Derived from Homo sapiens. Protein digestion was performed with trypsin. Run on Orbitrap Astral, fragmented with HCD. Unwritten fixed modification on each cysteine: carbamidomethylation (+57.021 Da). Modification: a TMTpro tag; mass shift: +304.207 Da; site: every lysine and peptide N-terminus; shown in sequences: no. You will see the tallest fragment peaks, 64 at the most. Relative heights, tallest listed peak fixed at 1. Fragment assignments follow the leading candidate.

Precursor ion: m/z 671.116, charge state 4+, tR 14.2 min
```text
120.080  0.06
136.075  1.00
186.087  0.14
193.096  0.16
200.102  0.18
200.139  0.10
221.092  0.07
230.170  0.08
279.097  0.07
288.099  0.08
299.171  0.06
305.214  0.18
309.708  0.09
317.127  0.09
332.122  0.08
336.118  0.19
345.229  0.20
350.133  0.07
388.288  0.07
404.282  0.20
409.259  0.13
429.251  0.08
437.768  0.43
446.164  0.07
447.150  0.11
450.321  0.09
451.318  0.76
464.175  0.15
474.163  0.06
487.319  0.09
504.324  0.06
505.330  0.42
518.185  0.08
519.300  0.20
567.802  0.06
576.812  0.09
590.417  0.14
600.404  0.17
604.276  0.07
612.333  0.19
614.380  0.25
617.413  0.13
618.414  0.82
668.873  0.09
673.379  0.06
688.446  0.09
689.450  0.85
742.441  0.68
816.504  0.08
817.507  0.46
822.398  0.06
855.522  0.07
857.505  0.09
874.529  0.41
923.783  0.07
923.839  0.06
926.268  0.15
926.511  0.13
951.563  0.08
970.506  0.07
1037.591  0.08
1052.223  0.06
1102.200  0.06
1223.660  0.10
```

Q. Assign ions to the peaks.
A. 451.318 [y1]; 614.380 [y2]; 742.441 [y4]; 855.522 [y5]; 404.282 [b1]; 505.330 [b2]; 618.414 [b3]; 689.450 [b4]; 817.507 [b5]; 874.529 [b6]; 1037.591 [b7]; 1223.660 [b9]; 487.319 [b2-H2O]; 600.404 [b3-H2O]; 857.505 [b6-NH3]; 590.417 [a3]; 186.087 [internal-QG]; 193.096 [internal-GY-CO]; 200.102 [internal-AQ]; 221.092 [internal-GY]; 279.097 [internal-YD]; 299.171 [internal-ANI]; 317.127 [internal-MAN]; 336.118 [internal-GYD]; 350.133 [internal-YDA]; 464.175 [internal-QGYD]; 136.075 [immonium Y]; 305.214 [whole tag]

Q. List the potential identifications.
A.
1. VTIAQGYDALSSMANIAGYK (confidence 0.99)

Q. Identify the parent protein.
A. NAD(P) transhydrogenase, mitochondrial (NNT, Q13423), residues 183 to 202.